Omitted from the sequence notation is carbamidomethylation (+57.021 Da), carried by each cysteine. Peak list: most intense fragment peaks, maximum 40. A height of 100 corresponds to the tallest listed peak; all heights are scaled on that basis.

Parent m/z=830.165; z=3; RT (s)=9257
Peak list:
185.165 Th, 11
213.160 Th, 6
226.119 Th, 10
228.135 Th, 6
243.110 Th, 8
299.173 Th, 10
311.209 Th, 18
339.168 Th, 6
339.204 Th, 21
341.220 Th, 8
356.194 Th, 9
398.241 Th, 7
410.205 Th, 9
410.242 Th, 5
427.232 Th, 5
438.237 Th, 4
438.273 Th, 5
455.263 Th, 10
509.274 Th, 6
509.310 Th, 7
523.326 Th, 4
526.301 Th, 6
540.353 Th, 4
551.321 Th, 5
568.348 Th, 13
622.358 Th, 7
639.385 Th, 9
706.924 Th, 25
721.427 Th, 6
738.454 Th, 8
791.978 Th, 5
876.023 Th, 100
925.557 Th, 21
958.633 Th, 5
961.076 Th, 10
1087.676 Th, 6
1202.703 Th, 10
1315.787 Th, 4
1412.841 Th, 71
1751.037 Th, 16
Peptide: VIQNLAVPAGLPLN(deam)ETTLAALLKK
Certainty: secure
Other candidates: none close
Explained intensity: 87%
Cleavages seen: 12 of 23
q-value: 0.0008
Source protein: Arylsulfatase F (ARSF, P54793)
Location: 104-127
Measured neutral mass: 2487.473 Da
Stretches of unproven order: V1-I2, P8-A9, G10-L11, T16-K24
Assigned peaks:
y(17) 2+	876.023
y(13)	1412.841
y(13) 2+	706.924
y(18) 2+	925.557
int(AVPA)	339.204
y(17)	1751.037
b(5)	568.348
a(2)	185.165
b(4)	455.263
y(19) 2+	961.076
int(NLA)	299.173
int(PAG)	226.119
y(11)	1202.703
b(6)	639.385
int(IQN)	356.194
b(7)	738.454
b(3)	341.220
int(QN)	243.110
b(6)-NH3	622.358
int(NLAV)	398.241
y(10)	1087.676
b(2)	213.160
int(NL)	228.135
b(7)-NH3	721.427
y(9)	958.633
int(QNLA)	427.232
b(5)-NH3	551.321
y(15) 2+	791.978
y(12)	1315.787
b(4)-NH3	438.237
a(5)	540.353

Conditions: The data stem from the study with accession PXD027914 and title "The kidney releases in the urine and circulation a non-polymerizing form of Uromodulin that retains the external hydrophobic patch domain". Sample organism: Homo sapiens. Conditions of this sample: method: Orbitrap Fusion Lumos, trypsin digest, EThcD. Peptides were produced with trypsin as the protease. Dissociation method: HCD.